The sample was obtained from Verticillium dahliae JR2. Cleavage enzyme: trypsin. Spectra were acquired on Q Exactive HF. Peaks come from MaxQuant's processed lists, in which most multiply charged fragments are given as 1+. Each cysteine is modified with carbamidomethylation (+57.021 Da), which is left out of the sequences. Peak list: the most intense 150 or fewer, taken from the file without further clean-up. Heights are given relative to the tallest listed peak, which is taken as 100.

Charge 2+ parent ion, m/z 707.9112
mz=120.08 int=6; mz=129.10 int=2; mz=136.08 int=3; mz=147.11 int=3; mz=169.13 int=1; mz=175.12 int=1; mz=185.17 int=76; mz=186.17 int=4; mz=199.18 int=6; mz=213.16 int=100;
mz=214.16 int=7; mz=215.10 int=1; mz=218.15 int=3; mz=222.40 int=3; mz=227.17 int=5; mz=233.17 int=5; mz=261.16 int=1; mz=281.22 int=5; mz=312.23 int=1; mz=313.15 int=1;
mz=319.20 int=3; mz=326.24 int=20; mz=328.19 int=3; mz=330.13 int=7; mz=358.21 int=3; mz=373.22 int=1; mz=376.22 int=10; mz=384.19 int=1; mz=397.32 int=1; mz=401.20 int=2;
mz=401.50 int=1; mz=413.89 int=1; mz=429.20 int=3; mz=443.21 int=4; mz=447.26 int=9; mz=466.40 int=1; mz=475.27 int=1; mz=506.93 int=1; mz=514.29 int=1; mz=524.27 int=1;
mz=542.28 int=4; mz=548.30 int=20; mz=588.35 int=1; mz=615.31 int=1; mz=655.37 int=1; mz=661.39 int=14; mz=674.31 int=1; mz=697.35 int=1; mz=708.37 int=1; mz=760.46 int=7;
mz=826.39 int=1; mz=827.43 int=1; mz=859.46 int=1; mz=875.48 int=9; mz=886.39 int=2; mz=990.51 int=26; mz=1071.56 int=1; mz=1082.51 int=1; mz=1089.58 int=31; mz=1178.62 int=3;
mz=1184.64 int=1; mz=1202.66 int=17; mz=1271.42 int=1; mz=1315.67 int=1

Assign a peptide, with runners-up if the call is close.
VLIVDDVITAGTAK
Probability: 99%
Alternative assignments: -

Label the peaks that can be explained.
  129.10 y1-H2O
  147.11 y1
  185.17 a2
  186.17 a2 iso1
  199.18 internal LI-CO
  213.16 b2
  214.16 b2 iso1
  215.10 internal VD
  218.15 y2
  227.17 internal LI
  319.20 y3
  326.24 b3
  328.19 internal IVD
  330.13 internal VDD
  358.21 y4-H2O
  376.22 y4
  429.20 internal VDDV
  443.21 internal IVDD
  447.26 y5
  548.30 y6
  655.37 b6
  661.39 y7
  760.46 y8
  875.48 y9
  990.51 y10
  1071.56 y11-H2O
  1089.58 y11
  1202.66 y12

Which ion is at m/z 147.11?
The peak at m/z 147.11 is the ion y1, which here means the last residue (K), charge 1+.

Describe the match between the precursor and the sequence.
Referenced to the computed m/z of 707.9112, the error is 0.0 ppm.